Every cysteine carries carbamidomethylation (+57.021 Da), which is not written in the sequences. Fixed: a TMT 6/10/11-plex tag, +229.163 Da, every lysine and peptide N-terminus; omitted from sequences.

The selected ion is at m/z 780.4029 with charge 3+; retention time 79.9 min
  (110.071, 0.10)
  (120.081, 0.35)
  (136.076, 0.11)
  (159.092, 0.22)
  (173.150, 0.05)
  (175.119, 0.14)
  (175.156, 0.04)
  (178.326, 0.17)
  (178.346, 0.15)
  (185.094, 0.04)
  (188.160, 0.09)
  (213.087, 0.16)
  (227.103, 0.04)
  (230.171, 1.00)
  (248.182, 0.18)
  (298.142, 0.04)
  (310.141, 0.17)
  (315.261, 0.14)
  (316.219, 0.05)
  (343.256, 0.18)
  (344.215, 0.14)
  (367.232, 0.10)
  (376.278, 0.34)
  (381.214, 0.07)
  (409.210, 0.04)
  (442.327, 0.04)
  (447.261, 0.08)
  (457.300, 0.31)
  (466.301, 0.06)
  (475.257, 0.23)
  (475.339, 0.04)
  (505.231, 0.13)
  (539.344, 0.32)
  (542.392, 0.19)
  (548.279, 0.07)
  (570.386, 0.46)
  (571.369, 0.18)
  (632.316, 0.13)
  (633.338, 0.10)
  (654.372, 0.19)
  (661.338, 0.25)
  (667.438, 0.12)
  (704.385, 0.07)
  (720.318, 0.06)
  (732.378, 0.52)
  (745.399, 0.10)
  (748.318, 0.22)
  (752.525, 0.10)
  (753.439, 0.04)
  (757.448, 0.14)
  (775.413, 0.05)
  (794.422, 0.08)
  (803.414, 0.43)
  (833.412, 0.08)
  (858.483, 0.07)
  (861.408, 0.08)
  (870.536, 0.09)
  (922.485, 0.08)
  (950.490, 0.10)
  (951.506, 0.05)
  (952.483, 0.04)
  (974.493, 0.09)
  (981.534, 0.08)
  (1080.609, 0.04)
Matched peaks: 120.081 (Imm-F), 136.076 (Imm-Y), 159.092 (Imm-W), 230.171 (intact tag), 310.141 (int PPD), 316.219 (a1), 344.215 (b1), 376.278 (y1), 409.210 (int PPDV), 447.261 (a2), 475.257 (b2), 539.344 (y2), 633.338 (a3), 654.372 (y3), 661.338 (b3), 704.385 (a4), 732.378 (b4), 753.439 (y4), 803.414 (b5), 922.485 (a6), 950.490 (b6), 981.534 (y7), 1080.609 (y8)
Match: NMWAAFPPDVGGNVDYK
Est. probability: 0.99
Mods: only the fixed ones
Chemical formula: C102[13C]8H161N23[15N]2O29S
Theoretical neutral mass: 2338.1822 Da
Share of listed intensity explained: 51%
Bond coverage: 12 of 16
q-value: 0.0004
Taxon: Homo sapiens
Order not shown by the fragments: P7-D9, G11-N13

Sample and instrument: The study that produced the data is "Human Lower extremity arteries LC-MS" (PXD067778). The specimen is from Homo sapiens. Sample conditions: material: lower extremity artery. The peptides result from digestion with trypsin. The mass spectrometer used was TripleTOF 5600, with HCD as the fragmentation method.